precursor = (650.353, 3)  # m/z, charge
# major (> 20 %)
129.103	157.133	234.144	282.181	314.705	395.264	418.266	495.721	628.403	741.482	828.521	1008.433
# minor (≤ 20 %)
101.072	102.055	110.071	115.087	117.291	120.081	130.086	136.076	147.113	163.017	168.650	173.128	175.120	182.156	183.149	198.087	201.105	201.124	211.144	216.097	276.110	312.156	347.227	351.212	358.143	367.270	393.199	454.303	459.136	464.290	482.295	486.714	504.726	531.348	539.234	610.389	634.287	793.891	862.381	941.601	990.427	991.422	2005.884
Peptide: QSYKGSPMEISLPIALSK
Confidence: 0.99
Modifications: none
Elemental formula: C87H145N21O27S
Monoisotopic mass: 1948.0339 Da
Matched intensity: 78%
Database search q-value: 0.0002
From protein: Leukotriene A-4 hydrolase (LTA4H, P09960)
Location: 80-97
Taxon: Homo sapiens
Order not shown by the fragments: Q1-S2, Y3-E9
Fragment matches: a1 = 101.072 | E immonium = 102.055 | y1-H2O = 129.103 | y1-NH3 = 130.086 | Y immonium = 136.076 | y1 = 147.113 | internal LP-CO = 183.149 | b2-H2O = 198.087 | y4-NH3²⁺ = 201.124 | internal LP = 211.144 | b2 = 216.097 | y2 = 234.144 | internal PIA = 282.181 | y6²⁺ = 314.705 | y3 = 347.227 | internal PME = 358.143 | internal LPIA = 395.264 | y4 = 418.266 | internal PIALS = 482.295 | b9-H2O²⁺ = 495.721 | b9²⁺ = 504.726 | y5 = 531.348 | y6-H2O = 610.389 | y6 = 628.403 | b6-NH3 = 634.287 | y7 = 741.482 | y8 = 828.521 | b8-NH3 = 862.381 | y9 = 941.601 | b9-H2O = 990.427 | b9-NH3 = 991.422 | b9 = 1008.433

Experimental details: Material from Homo sapiens was analysed. Sample conditions: run type: fraction series; material: kidney cortex biopsy, pooled; fraction: gel slice 11. Protease used: trypsin. Run on Q Exactive HF.